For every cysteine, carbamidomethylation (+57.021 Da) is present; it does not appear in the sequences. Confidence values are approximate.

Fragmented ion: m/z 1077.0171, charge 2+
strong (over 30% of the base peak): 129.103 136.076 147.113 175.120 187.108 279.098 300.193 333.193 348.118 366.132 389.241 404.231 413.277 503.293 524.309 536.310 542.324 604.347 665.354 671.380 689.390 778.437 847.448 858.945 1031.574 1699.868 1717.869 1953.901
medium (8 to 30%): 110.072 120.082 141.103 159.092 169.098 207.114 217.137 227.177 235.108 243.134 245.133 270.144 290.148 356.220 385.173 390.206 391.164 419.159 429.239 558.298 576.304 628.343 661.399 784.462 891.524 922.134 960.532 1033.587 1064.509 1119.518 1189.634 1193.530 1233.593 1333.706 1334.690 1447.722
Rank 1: SFVESNGTVLSTNWADVGNR
How sure: low
Annotated peaks:
mz,ion
175.12,y1
1119.52,y10
235.11,b2
207.11,a2
120.08,immonium F
159.09,immonium W

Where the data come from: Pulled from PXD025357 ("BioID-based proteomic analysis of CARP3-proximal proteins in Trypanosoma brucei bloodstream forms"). The analysed material came from Trypanosoma brucei. Recorded for this sample: material: cells; time: bloodstream form. Protease: trypsin. Instrument: Q Exactive. The software merged each recognised isotope cluster into one peak at charge 1.